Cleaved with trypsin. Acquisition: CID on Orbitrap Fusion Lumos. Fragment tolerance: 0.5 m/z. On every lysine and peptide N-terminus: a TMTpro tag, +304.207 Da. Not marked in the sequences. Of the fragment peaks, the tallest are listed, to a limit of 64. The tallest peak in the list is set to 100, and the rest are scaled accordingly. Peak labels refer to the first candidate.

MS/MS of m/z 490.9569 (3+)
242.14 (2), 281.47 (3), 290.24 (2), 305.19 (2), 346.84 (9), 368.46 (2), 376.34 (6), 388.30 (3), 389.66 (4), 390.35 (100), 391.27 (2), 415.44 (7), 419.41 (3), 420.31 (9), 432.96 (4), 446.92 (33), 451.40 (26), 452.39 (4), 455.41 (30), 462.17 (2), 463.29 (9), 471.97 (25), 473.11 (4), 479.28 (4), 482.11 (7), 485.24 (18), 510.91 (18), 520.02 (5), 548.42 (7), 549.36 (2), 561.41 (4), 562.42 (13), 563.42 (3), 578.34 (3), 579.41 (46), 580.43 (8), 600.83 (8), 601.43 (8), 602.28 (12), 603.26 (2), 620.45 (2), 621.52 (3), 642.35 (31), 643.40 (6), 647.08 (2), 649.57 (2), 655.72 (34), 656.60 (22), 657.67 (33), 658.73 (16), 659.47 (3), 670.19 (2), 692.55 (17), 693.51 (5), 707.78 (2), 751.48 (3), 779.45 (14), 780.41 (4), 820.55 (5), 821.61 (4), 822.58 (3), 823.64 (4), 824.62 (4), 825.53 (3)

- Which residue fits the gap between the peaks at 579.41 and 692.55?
  With a residue mass of 113.08, leucine or isoleucine (L/I) matches the gap of 113.14.

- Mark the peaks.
  346.84  y3^2
390.35  b4^2
415.44  y4^2
446.92  b5^2
451.40  y1
452.39  y1 iso1
479.28  b2
485.24  parent-H2O^3
510.91  b6^2
561.41  y2-H2O
562.42  y2-NH3
563.42  y2-NH3 iso1
579.41  y2
580.43  y2 iso1
642.35  b3
643.40  b3 iso1
692.55  y3
693.51  y3 iso1
779.45  b4
780.41  b4 iso1

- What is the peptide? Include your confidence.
  SSYHIQK, 95%